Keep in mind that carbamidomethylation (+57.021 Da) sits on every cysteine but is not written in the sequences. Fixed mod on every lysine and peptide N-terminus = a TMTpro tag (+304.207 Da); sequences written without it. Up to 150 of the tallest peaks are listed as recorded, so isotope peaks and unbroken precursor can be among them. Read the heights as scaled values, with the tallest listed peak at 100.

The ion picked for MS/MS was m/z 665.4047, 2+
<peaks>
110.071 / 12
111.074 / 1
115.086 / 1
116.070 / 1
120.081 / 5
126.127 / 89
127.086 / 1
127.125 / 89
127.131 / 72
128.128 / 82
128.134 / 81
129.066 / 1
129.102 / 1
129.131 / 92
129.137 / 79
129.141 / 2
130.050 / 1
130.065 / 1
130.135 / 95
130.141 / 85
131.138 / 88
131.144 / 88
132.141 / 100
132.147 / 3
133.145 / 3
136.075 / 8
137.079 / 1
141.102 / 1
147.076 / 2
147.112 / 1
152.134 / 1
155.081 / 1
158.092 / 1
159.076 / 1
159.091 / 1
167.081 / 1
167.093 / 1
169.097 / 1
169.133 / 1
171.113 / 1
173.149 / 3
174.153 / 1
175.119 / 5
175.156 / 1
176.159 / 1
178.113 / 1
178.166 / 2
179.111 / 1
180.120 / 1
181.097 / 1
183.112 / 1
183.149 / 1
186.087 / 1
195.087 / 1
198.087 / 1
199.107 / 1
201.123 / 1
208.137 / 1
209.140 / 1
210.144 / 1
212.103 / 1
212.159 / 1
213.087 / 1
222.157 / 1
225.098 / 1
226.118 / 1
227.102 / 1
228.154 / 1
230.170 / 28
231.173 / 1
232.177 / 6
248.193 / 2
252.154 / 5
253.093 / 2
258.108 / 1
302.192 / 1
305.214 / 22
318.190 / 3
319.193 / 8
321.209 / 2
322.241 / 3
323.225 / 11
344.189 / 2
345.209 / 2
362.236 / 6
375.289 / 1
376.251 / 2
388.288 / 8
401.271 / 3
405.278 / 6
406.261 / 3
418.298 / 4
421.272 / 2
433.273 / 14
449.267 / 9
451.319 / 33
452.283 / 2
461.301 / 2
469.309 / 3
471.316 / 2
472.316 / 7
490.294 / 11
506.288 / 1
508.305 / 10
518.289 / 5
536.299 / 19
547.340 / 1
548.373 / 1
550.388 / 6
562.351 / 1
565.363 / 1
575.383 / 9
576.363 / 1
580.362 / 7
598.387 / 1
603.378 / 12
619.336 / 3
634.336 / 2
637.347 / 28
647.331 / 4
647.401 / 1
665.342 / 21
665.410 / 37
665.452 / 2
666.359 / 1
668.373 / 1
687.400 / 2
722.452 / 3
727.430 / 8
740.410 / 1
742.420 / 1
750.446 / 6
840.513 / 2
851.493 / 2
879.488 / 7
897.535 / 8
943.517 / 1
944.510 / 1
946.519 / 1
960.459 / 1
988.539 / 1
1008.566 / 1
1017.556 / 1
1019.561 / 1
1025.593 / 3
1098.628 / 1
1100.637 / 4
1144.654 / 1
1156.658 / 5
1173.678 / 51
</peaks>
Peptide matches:
1. GAGEFIK (confidence 85%)
Theoretical neutral mass: 1328.7949 Da
Error: -0.1 ppm
Share of listed intensity explained: 72%
Protein: Chloride channel CLIC-like protein 1 (Clcc1, Q99LI2)
Residues: 318-324
Stretches of unproven order: F5-I6
Identified fragments:
  120.081 imm F
  126.127 reporter
  127.125 reporter
  127.131 reporter
  128.128 reporter
  128.134 reporter
  129.131 reporter
  129.137 reporter
  129.141 reporter
  130.135 reporter
  130.141 reporter
  131.138 reporter
  131.144 reporter
  132.141 reporter
  132.147 reporter
  133.145 reporter
  258.108 AGE internal
  305.214 tag ion
  362.236 b1+
  405.278 a2+
  433.273 b2+
  449.267 y5++
  451.319 y1+
  490.294 b3+
  619.336 b4+
  840.513 y4+
  851.493 a6+
  879.488 b6+
  897.535 y5+

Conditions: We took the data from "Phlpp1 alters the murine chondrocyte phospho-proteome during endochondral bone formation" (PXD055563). The sample was obtained from Mus musculus. Sample details: material: chondrocytes; extract: total protein (unenriched); fraction: 01. Cleavage enzyme: trypsin. Run on Orbitrap Fusion Lumos.